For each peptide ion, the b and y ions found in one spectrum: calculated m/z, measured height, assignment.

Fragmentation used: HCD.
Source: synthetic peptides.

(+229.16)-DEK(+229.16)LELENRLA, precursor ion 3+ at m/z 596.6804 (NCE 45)
203.139 130 y2
301.666 20 y5++
345.197 779 b1
359.240 130 y3
416.252 420 b3++
472.794 360 b4++
473.283 729 y4
474.240 250 b2
537.316 999 b5++
593.858 190 b6++
602.326 140 y5
657.901 40 y9++
658.379 210 b7++
715.410 360 y6
722.422 60 y10++
844.452 130 y7
957.536 80 y8
1073.624 20 b5

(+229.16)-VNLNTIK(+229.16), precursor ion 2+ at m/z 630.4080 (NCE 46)
329.239 759 b1
376.276 939 y1
443.282 999 b2
489.360 350 y2
556.366 280 b3
590.407 210 y3
670.409 420 b4
704.450 160 y4
771.456 200 b5
817.534 50 y5
884.540 30 b6
931.577 70 y6

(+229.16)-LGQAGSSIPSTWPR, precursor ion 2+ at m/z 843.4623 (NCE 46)
175.119 999 y1
272.172 783 y2
343.254 716 b1
400.276 783 b2
458.251 175 y3
528.334 688 b3
559.299 95 y4
599.371 189 b4
656.393 297 b5
743.425 446 b6
830.457 486 b7
943.541 135 b8

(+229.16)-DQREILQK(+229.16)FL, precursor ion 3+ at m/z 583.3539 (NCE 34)
132.102 10 y1
279.170 60 y2
315.182 90 b3++
345.197 849 b1
379.703 120 b4++
436.245 70 b5++
473.256 30 b2
492.787 60 b6++
556.817 70 b7++
636.428 140 y3
638.403 10 y8++
702.432 999 y9++
735.446 10 b8++
764.487 140 y4
871.484 10 b5
877.571 100 y5
984.568 20 b6
990.655 30 y6
1112.626 20 b7
1119.698 20 y7

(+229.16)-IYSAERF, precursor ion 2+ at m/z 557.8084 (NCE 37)
166.086 390 y1
322.187 779 y2
343.254 889 b1
451.230 50 y3
475.269 689 b6++
506.318 529 b2
522.267 100 y4
593.350 789 b3
609.299 240 y5
664.387 999 b4
772.362 769 y6
793.429 889 b5

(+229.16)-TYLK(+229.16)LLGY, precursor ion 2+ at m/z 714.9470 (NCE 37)
182.081 30 y1
239.103 30 y2
331.218 330 b1
352.187 10 y3
482.815 879 b4++
494.281 380 b2
539.357 999 b5++
595.899 619 b6++
607.365 360 b3
624.410 360 b7++
822.529 170 y5
935.613 120 y6
964.623 40 b4
1077.707 10 b5
1098.676 130 y7

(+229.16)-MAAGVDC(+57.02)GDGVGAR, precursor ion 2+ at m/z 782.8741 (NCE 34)
175.119 170 y1
361.211 290 b1
432.248 220 b2
459.267 999 y5
503.285 220 b3
560.306 110 b4
659.375 150 b5
774.402 420 b6
791.346 450 y8
906.373 80 y9
1062.463 170 y11
1106.481 390 b9
1133.500 130 y12
1163.502 80 b10
1204.537 240 y13
1390.629 50 b13

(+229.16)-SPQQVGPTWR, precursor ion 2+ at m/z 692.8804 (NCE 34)
175.119 466 y1
317.202 999 b1
361.198 67 y2
534.783 133 y9++
542.314 67 b3
559.299 67 y4
616.320 266 y5
670.372 266 b4
715.389 133 y6
769.441 200 b5
826.462 133 b6
843.447 67 y7
1024.562 67 b8
1068.558 400 y9

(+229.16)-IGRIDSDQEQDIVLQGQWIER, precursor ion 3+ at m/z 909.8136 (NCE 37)
175.119 410 y1
278.692 80 b3++
304.162 60 y2
343.254 120 b1
392.748 380 b5++
400.276 30 b2
417.246 50 y3
436.264 30 b6++
493.777 639 b7++
556.377 80 b3
557.806 90 b8++
603.325 50 y4
622.328 150 b9++
669.461 40 b4
686.357 140 b10++
731.383 40 y5
743.870 999 b11++
784.488 90 b5
788.405 270 y6
800.412 170 b12++
849.947 80 b13++
916.464 200 y7
970.518 50 b15++
986.547 170 b7
1029.548 290 y8
1114.605 40 b8
1128.616 210 y9
1241.700 150 y10
1243.648 60 b9
1356.727 80 y11
1484.786 40 y12
1486.734 140 b11
1741.887 30 y14

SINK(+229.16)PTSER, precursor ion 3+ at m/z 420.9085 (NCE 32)
175.119 160 y1
201.123 150 b2
295.151 50 y5++
304.162 10 y2
315.166 30 b3
336.716 30 b4++
391.194 50 y3
473.780 130 y6++
479.282 10 b7++
492.241 110 y4
530.801 529 y7++
589.294 999 y5
672.424 30 b4

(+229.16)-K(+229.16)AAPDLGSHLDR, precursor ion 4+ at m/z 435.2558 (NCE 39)
175.119 210 y1
270.648 200 y4++
290.146 80 y2
294.218 40 b1++
314.164 50 y5++
329.736 90 b2++
342.675 60 y6++
365.255 380 b3++
399.217 40 y7++
403.230 250 y3
413.781 10 b4++
471.295 999 b5++
505.257 10 y9++
527.837 50 b6++
540.289 80 y4
556.347 120 b7++
599.863 30 b8++
627.321 50 y5
684.342 80 y6
729.502 10 b3
797.426 10 y7